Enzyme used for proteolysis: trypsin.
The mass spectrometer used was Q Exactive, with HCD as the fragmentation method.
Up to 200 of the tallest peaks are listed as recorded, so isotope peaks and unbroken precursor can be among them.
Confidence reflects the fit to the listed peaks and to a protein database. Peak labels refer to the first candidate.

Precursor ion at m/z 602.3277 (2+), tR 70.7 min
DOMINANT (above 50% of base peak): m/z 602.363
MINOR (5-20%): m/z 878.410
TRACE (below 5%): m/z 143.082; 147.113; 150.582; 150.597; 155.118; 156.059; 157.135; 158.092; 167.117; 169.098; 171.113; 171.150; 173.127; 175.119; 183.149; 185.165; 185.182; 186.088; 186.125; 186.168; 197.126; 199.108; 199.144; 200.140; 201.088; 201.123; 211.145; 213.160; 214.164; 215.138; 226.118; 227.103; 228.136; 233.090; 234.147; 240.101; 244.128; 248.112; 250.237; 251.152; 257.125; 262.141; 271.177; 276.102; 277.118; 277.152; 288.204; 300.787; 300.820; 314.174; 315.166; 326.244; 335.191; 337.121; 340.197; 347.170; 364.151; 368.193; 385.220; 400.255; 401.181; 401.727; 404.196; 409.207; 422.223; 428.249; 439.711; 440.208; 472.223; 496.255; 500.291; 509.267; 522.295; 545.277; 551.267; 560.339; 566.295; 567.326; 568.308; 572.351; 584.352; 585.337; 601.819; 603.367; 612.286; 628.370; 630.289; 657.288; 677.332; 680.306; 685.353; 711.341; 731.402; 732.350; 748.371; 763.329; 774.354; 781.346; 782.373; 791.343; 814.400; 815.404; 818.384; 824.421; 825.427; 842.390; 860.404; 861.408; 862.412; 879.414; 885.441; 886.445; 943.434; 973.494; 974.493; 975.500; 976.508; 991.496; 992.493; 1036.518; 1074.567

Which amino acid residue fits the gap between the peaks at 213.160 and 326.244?
The gap is 113.084, which matches leucine or isoleucine (L/I), residue mass 113.084.

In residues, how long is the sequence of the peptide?
It contains 11 residues.

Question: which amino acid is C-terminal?
Lysine [K].

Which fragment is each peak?
y1 +K 147.113; y2 +S 234.147; y3 +T 335.191; y4 +S 422.223; y5 +E 551.267; y6 +E 680.306; y7 +T 781.346; y8 +P 878.410; y8^2+ 439.711; y9 +L 991.496; y9^2+ 496.255; b2 +LV 213.160; b3 +L 326.244; y8-H2O 860.404; y9-H2O 973.494; a2 185.165; b2 M+1 214.164; y8 M+1 879.414; y9-H2O M+1 974.493; y9 M+1 992.493

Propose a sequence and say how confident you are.
LVLPTEESTSK
Reliability: 99%